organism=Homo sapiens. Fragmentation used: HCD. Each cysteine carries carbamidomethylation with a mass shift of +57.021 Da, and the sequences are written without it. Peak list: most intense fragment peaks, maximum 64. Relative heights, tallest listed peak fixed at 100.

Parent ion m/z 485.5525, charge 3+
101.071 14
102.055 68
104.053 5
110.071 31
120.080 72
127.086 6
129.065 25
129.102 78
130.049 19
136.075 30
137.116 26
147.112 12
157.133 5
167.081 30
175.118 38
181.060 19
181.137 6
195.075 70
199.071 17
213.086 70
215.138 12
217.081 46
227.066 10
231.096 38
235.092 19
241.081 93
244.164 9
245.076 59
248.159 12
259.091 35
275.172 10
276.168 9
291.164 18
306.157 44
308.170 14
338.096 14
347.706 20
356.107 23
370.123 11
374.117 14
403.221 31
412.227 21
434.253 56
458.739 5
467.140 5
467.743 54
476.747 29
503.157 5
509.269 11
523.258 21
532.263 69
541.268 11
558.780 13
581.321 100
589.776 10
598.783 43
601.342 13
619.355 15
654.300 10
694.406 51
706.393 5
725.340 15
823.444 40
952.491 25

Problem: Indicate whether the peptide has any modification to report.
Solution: No, nothing to report.

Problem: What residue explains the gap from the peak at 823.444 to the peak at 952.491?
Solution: Subtraction gives 129.047, which matches the residue mass of glutamate (E) (129.043).

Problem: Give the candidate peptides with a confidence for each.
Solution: EEDEEELFKMR (confidence 99%)

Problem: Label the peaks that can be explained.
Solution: y4 at 581.321; b2-H2O at 241.081; imm F at 120.080; y8-H2O^2+ at 532.263; a1 at 102.055; int. ED at 245.076; y3 at 434.253; y7-H2O^2+ at 467.743; y5 at 694.406; int. ED-CO at 217.081; y2 at 306.157; y9^2+ at 598.783; y6 at 823.444; y1 at 175.118; a2 at 231.096; b2 at 259.091; y6-H2O^2+ at 403.221; y7^2+ at 476.747; y7 at 952.491; b3-H2O at 356.107; y6^2+ at 412.227; y5^2+ at 347.706; y4^2+ at 291.164; b3 at 374.117; y8^2+ at 541.268; int. ED-H2O at 227.066; y9-H2O^2+ at 589.776; y10-H2O^2+ at 654.300; int. FK at 276.168; b4 at 503.157; imm M at 104.053